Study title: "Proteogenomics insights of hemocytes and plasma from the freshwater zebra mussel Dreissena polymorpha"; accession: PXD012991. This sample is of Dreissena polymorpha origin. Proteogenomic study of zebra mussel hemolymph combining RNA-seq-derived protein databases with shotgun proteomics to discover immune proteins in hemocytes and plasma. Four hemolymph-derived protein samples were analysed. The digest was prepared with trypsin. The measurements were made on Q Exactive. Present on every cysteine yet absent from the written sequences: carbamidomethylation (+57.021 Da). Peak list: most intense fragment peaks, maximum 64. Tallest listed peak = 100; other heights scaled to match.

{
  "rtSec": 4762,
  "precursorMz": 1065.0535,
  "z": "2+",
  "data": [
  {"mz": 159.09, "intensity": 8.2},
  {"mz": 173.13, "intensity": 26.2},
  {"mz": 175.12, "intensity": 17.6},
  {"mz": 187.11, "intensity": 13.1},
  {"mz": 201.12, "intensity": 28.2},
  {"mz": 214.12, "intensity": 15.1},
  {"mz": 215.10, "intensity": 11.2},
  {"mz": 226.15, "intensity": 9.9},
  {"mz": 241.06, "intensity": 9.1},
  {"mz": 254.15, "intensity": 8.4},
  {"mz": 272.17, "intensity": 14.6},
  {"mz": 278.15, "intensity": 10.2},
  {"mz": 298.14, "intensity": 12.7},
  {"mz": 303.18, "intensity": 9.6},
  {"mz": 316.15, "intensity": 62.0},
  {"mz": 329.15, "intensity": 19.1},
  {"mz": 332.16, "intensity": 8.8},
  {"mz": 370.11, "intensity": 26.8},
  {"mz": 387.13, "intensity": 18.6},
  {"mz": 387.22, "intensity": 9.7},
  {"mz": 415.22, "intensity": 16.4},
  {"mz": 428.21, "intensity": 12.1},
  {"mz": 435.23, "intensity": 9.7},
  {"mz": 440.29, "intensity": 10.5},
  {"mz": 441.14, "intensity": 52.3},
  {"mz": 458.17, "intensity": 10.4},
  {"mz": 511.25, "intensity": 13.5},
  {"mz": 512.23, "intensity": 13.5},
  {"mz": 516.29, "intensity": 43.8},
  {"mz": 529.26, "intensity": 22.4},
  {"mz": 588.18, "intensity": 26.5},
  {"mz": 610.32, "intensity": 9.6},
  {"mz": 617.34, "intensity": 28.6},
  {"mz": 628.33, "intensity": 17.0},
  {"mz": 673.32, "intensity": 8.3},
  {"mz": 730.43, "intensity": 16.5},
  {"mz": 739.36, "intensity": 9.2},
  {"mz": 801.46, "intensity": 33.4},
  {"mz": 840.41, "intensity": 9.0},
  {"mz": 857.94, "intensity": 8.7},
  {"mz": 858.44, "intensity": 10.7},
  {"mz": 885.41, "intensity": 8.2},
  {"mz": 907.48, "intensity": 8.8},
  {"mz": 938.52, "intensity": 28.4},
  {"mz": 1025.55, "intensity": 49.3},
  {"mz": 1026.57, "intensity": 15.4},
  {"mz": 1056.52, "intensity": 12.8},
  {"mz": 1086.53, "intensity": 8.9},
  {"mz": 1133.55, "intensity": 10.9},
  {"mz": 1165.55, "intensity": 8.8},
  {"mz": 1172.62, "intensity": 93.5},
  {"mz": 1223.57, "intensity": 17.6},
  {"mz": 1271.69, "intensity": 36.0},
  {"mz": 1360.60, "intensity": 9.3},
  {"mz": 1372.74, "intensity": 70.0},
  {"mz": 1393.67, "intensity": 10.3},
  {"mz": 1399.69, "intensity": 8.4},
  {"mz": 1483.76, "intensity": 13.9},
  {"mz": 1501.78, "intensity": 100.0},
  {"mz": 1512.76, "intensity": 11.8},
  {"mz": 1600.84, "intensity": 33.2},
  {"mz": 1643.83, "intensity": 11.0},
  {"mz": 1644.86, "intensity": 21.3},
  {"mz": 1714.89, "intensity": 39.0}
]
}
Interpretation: TVDVNVETVFSHALTPFPR (very strong)
PTMs: none
Formula: C97H149N25O29
Precursor mass error: -1.3 ppm
Matched intensity: 73%
Backbone bonds with an ion: 16 of 18
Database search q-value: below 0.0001
Organism: Dreissena polymorpha
Measured neutral mass: 2128.092 Da
Stretches of unproven order: T1-V2, P16-F17
Matched peaks: [(173.13, "a2"), (175.12, "y1"), (187.11, "internal VD-CO"), (201.12, "b2"), (214.12, "internal VN"), (215.10, "internal VD"), (272.17, "y2"), (298.14, "b3-H2O"), (316.15, "b3"), (329.15, "internal DVN"), (387.22, "a4"), (415.22, "b4"), (428.21, "internal VDVN"), (511.25, "b5-H2O"), (512.23, "b5-NH3"), (516.29, "y4"), (529.26, "b5"), (610.32, "b6-H2O"), (617.34, "y5"), (628.33, "b6"), (730.43, "y6"), (739.36, "b7-H2O"), (801.46, "y7"), (840.41, "b8-H2O"), (857.94, "y15^2"), (858.44, "y15^2+i"), (907.48, "y16^2"), (938.52, "y8"), (1025.55, "y9"), (1172.62, "y10"), (1271.69, "y11"), (1372.74, "y12"), (1399.69, "b13"), (1483.76, "y13-H2O"), (1501.78, "y13"), (1512.76, "b14"), (1600.84, "y14"), (1714.89, "y15")]